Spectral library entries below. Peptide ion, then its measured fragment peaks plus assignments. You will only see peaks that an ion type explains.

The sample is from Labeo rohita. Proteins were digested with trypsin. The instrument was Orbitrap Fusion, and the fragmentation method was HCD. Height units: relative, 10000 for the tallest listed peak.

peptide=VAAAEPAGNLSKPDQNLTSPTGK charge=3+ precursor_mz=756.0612
912.968   10000 "y18^2", 242.148   3605 "b3", 171.112   3603 "b2", 1157.561   2942 "y11", 402.232   2512 "y4", 143.117   2132 "a2",
343.159   1672 "int. AAAE", 129.101   1577 "y1-H2O", 1048.523   1405 "y21^2", 977.489   1252 "y19^2", 828.926   1142 "y16^2", 201.085   1093 "int. AE",
1373.687   1020 "y13 iso1", 272.122   999 "int. AAE", 1372.695   996 "y13", 590.309   957 "y6", 489.264   945 "y5", 686.845   934 "y13^2",
442.229   896 "b5", 313.185   876 "b4", 904.462   871 "y18-NH3^2", 143.080   866 "int. AA", 572.293   859 "y6-H2O", 214.118   814 "int. AAA",
285.189   808 "a4", 968.475   775 "y19-H2O^2", 864.446   690 "y17^2", 340.161   682 "int. PAGN", 147.111   675 "y1", 928.463   589 "y9-NH3",
115.086   585 "int. AA-CO", 204.133   578 "y2", 540.277   568 "int. PAGNLS", 1084.043   565 "y22^2", 169.096   523 "int. PA"
Match probability: 0.99